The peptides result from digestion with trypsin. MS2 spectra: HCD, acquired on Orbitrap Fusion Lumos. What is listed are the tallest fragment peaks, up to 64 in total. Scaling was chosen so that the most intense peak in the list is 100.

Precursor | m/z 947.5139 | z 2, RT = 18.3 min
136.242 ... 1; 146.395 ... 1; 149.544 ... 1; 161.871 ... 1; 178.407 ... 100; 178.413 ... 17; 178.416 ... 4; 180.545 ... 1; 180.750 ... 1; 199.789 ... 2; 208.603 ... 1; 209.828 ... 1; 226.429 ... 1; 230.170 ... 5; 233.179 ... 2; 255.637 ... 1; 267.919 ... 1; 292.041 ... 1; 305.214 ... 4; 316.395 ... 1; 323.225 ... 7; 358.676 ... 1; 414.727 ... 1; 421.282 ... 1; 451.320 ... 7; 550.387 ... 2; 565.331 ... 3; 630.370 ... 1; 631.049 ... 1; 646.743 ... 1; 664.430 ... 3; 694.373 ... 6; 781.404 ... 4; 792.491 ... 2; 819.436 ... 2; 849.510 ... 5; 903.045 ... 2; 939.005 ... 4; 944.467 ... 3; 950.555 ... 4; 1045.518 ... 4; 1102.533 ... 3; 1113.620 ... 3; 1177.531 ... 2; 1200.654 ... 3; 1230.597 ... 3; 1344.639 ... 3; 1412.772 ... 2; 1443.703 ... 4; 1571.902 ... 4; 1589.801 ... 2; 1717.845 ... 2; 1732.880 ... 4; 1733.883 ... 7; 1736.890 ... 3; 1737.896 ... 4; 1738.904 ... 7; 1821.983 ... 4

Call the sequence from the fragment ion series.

Taking the precursor at m/z 947.5139 with its charge of 2+, we get a neutral mass of 1893.013 Da.

From a start of water plus a proton (19.018), the y ions read from the C-terminal end:
y1 451.320: +432.302 = K(+304.21)
y2 550.387: +99.067 = V
y3 664.430: +114.043 = N
y4 792.491: +128.061 = Q
y5 849.510: +57.019 = G
y6 950.555: +101.045 = T
y7 1113.620: +163.065 = Y
y8 1200.654: +87.034 = S
Last y ion to MH+: 693.37 = a stretch of undetermined residues

b series, read from the N-terminus, beginning at a proton (1.007):
b2 565.331: +564.324 = possibly L/I + M(+15.99), or P + Y, after taking off the terminal +304.21
b3 694.373: +129.042 = E
b4 781.404: +87.031 = S
b5 944.467: +163.063 = Y
b6 1045.518: +101.051 = T
b7 1102.533: +57.015 = G
b8 1230.597: +128.064 = Q
b9 1344.639: +114.042 = N
b10 1443.703: +99.064 = V
Subtract the last b ion from the whole peptide (MH+, less water): 432.31 = K(+304.21)

Sequence with mass gaps: <gap 564.324>ESYTGQNVK(tmtpro).

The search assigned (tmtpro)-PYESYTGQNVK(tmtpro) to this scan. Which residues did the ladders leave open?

(tmtpro)-PY accounts for the 564.324 gap (calc. 564.323).
The peptide's calculated mass is 1893.013 Da.

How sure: firm
Explained peaks: tag ion 305.214, y1 451.320, y2 550.387, b2 565.331, y3 664.430, b3 694.373, b4 781.404, y4 792.491, y5 849.510, parent-NH3++ 939.005, b5 944.467, y6 950.555, b6 1045.518, b7 1102.533, y7 1113.620, y8 1200.654, b8 1230.597, b9 1344.639, b10 1443.703